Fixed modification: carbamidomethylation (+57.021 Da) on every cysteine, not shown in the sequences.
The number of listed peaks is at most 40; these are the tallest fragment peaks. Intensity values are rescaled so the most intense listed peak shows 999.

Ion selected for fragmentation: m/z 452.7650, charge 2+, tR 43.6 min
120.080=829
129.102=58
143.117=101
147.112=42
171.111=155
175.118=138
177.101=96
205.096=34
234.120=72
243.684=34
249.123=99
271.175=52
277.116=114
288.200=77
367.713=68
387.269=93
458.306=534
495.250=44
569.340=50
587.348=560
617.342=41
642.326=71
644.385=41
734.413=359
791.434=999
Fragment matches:
mz,ion
120.080,imm. F
143.117,a2
171.111,b2
175.118,y1
177.101,internal GF-CO
205.096,internal GF
249.123,internal FE-CO
271.175,y2-NH3
277.116,internal FE
288.200,y2
367.713,y6++
387.269,y3
458.306,y4
569.340,y5-H2O
587.348,y5
734.413,y6
791.434,y7
Best candidate: LGFEAVLR (99%)
Modified residues: none | Elemental formula: C42H69N11O11 | Calculated mass: 903.5178 Da | Precursor mass error: -2.6 ppm | Intensity explained: 92% | Bond coverage: 7 of 7 | Species: Caenorhabditis elegans | Precursor neutral mass: 903.515 Da | Stretches of unproven order: none

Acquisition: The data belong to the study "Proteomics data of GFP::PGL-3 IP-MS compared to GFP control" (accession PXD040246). Organism: Caenorhabditis elegans. Recorded for this sample: material: embryos; treatment: heat stress (26 °C); extract: GFP-Trap immunoprecipitation. Proteins were subjected to digestion with trypsin. MS/MS on Orbitrap Exploris 480, fragmentation by HCD.